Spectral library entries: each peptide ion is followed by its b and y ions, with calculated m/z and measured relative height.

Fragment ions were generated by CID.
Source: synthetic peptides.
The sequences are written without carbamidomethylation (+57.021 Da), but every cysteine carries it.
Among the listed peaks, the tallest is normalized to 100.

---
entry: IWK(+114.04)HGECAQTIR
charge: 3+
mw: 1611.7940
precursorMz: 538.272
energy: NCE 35
m_z: [175.119, 271.658, 288.203, 300.171, 340.187, 368.698, 374.692, 389.251, 433.219, 439.213, 467.724, 513.235, 517.309, 548.753, 588.346, 612.783, 657.323, 663.306, 679.367, 719.848, 748.377, 750.362, 865.432, 877.420, 934.441, 1071.500]
height: [2, 1, 2, 9, 1, 1, 6, 10, 7, 2, 3, 10, 18, 4, 11, 5, 100, 1, 5, 2, 16, 41, 2, 2, 5, 2]
label: ["y1+", "b3++", "y2+", "b2+", "b4++", "b5++", "y6++", "y3+", "b6++", "y7++", "y8++", "b7++", "y4+", "b8++", "y5+", "b9++", "y10++", "b10++", "b4+", "b11++", "y6+", "y11++", "b6+", "y7+", "y8+", "y9+"]

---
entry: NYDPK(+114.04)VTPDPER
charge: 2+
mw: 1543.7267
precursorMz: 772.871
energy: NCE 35
m_z: [278.114, 357.674, 393.140, 401.214, 515.254, 516.241, 528.278, 572.767, 576.804, 613.294, 621.293, 634.318, 685.815, 714.342, 715.849, 732.331, 813.410, 831.400, 932.447, 1055.548, 1144.527, 1152.601, 1267.628, 1370.622]
height: [3, 1, 6, 31, 2, 2, 2, 1, 100, 21, 2, 14, 3, 40, 25, 4, 11, 19, 11, 2, 12, 20, 6, 2]
label: ["b2+", "y6++", "b3+", "y3+", "b8++", "y4+", "y8++", "b9++", "y9++", "y5+", "b10++", "y10++", "b11++", "y6+", "y11++", "b5+", "y7+", "b6+", "b7+", "y8+", "b9+", "y9+", "y10+", "b11+"]

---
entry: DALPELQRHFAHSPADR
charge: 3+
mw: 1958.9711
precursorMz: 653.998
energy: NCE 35
m_z: [229.622, 300.155, 341.667, 377.186, 450.720, 458.236, 519.249, 530.780, 545.268, 597.300, 604.315, 639.335, 639.833, 682.327, 708.363, 717.871, 751.879, 753.364, 767.393, 782.392, 800.405, 830.919, 835.924, 887.461, 893.437, 900.432, 1060.553]
height: [1, 2, 2, 1, 3, 5, 2, 3, 7, 4, 5, 13, 17, 6, 5, 4, 3, 5, 2, 4, 2, 100, 1, 4, 14, 2, 2]
label: ["y4++", "b3+", "y6++", "y7++", "y8++", "y4+", "y9++", "b9++", "y5+", "y10++", "b10++", "b6+", "b11++", "y6+", "b12++", "y12++", "b13++", "y7+", "b7+", "y13++", "b14++", "y14++", "b15++", "y15++", "b16++", "y8+", "b9+"]

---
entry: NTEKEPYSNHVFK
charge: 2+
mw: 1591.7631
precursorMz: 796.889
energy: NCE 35
m_z: [294.181, 345.140, 366.195, 393.250, 447.727, 473.235, 496.253, 530.309, 532.238, 560.775, 600.768, 602.278, 624.822, 644.352, 650.302, 689.344, 699.331, 723.836, 731.383, 739.867, 862.394, 894.447, 949.426, 991.500, 1063.469, 1120.542, 1200.528, 1248.637, 1299.596, 1377.680]
height: [5, 4, 2, 3, 1, 5, 1, 5, 2, 2, 7, 29, 12, 3, 13, 5, 5, 14, 9, 20, 2, 3, 3, 100, 4, 31, 4, 10, 10, 2]
label: ["y2+", "b3+", "y6++", "y3+", "y7++", "b4+", "y8++", "y4+", "b9++", "y9++", "b10++", "b5+", "y10++", "y5+", "b11++", "y11++", "b6+", "b12++", "y6+", "y12++", "b7+", "y7+", "b8+", "y8+", "b9+", "y9+", "b10+", "y10+", "b11+", "y11+"]

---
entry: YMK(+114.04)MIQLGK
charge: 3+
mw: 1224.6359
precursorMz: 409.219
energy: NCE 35
m_z: [147.113, 204.134, 223.142, 269.128, 279.684, 295.111, 317.218, 334.648, 345.204, 391.190, 445.277, 455.220, 466.273, 511.762, 531.794, 537.249, 540.272, 558.361, 668.289, 689.401, 781.374, 909.432]
height: [3, 11, 6, 9, 13, 21, 55, 19, 6, 34, 75, 30, 100, 11, 17, 5, 4, 30, 20, 6, 8, 1]
label: ["y1+", "y2+", "y4++", "b3++", "y5++", "b2+", "y3+", "b4++", "y6++", "b5++", "y4+", "b6++", "y7++", "b7++", "y8++", "b3+", "b8++", "y5+", "b4+", "y6+", "b5+", "b6+"]

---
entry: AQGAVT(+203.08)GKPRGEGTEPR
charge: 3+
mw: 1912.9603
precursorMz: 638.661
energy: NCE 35
m_z: [200.103, 257.124, 272.172, 328.162, 401.214, 427.230, 499.754, 559.283, 563.802, 585.317, 592.313, 706.860, 744.376, 745.348, 757.384, 793.910, 821.905, 829.429, 857.940, 1013.526]
height: [3, 2, 41, 1, 1, 1, 12, 17, 1, 3, 9, 1, 12, 4, 6, 20, 60, 6, 100, 3]
label: ["b2+", "b3+", "y2+", "b4+", "y3+", "b5+", "y9++", "y5+", "y10++", "b10++", "y11++", "b13++", "y12++", "y7+", "b14++", "y13++", "b15++", "y14++", "y15++", "b9+"]

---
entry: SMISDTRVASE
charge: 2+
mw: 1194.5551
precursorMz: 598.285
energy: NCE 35
m_z: [219.080, 235.092, 281.153, 306.130, 332.164, 389.190, 396.189, 405.198, 419.196, 432.707, 445.724, 481.242, 489.249, 524.758, 534.223, 554.769, 561.299, 635.271, 662.347, 777.374, 791.372, 864.406, 890.440, 961.477, 977.490, 1048.509]
height: [22, 34, 1, 9, 16, 2, 3, 14, 10, 5, 2, 12, 78, 28, 46, 12, 17, 7, 25, 26, 31, 90, 39, 100, 46, 25]
label: ["b2+", "y2+", "y5++", "y3+", "b3+", "y7++", "b7++", "y4+", "b4+", "y8++", "b8++", "b9++", "y9++", "b10++", "b5+", "y10++", "y5+", "b6+", "y6+", "y7+", "b7+", "y8+", "b8+", "b9+", "y9+", "b10+"]

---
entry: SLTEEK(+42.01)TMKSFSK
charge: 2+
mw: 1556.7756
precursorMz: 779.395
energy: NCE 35
m_z: [234.145, 302.171, 381.213, 431.214, 468.245, 481.729, 499.771, 545.776, 560.256, 564.292, 589.292, 596.340, 628.813, 662.826, 679.337, 706.342, 727.381, 730.362, 735.879, 828.428, 831.409, 962.450, 998.534, 1090.545, 1127.577, 1177.577, 1256.619, 1324.645, 1357.667, 1411.677]
height: [5, 4, 7, 2, 33, 1, 4, 1, 3, 10, 1, 17, 7, 1, 100, 3, 20, 5, 7, 32, 4, 6, 26, 3, 20, 9, 10, 9, 10, 10]
label: ["y2+", "b3+", "y3+", "b4+", "y4+", "b8++", "y8++", "b9++", "b5+", "y9++", "b10++", "y5+", "y10++", "b11++", "y11++", "b12++", "y6+", "b6+", "y12++", "y7+", "b7+", "b8+", "y8+", "b9+", "y9+", "b10+", "y10+", "b11+", "y11+", "b12+"]

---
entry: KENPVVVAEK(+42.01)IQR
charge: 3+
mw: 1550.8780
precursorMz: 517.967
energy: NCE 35
m_z: [175.119, 208.634, 235.124, 258.145, 284.658, 293.687, 303.178, 334.192, 358.208, 372.188, 383.727, 393.727, 416.262, 419.245, 443.261, 469.241, 483.766, 492.795, 542.330, 568.309, 568.819, 586.367, 625.361, 647.878, 667.377, 689.390, 712.399, 715.410, 766.446, 786.447, 837.483, 885.515, 966.525, 984.584, 1136.631]
height: [23, 1, 1, 5, 7, 8, 37, 20, 7, 5, 39, 24, 25, 44, 21, 9, 16, 14, 1, 14, 59, 19, 63, 1, 51, 100, 3, 31, 25, 20, 5, 7, 3, 5, 2]
label: ["y1+", "y3++", "b4++", "b2+", "b5++", "y4++", "y2+", "b6++", "y5++", "b3+", "b7++", "y6++", "y3+", "b8++", "y7++", "b4+", "b9++", "y8++", "y9++", "b5+", "b10++", "y4+", "b11++", "y11++", "b6+", "b12++", "y12++", "y5+", "b7+", "y6+", "b8+", "y7+", "b9+", "y8+", "b10+"]

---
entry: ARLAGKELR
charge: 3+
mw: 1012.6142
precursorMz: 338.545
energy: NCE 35
m_z: [114.576, 175.119, 209.126, 228.146, 273.174, 288.203, 299.195, 301.685, 341.230, 363.716, 393.745, 412.267, 417.246, 420.259, 469.288, 471.796, 545.341, 597.383, 602.362]
height: [1, 20, 1, 10, 8, 70, 7, 31, 1, 33, 9, 33, 100, 6, 75, 1, 2, 13, 6]
label: ["b2++", "y1+", "y3++", "b2+", "y4++", "y2+", "b6++", "y5++", "b3+", "b7++", "y7++", "b4+", "y3+", "b8++", "b5+", "y8++", "y4+", "b6+", "y5+"]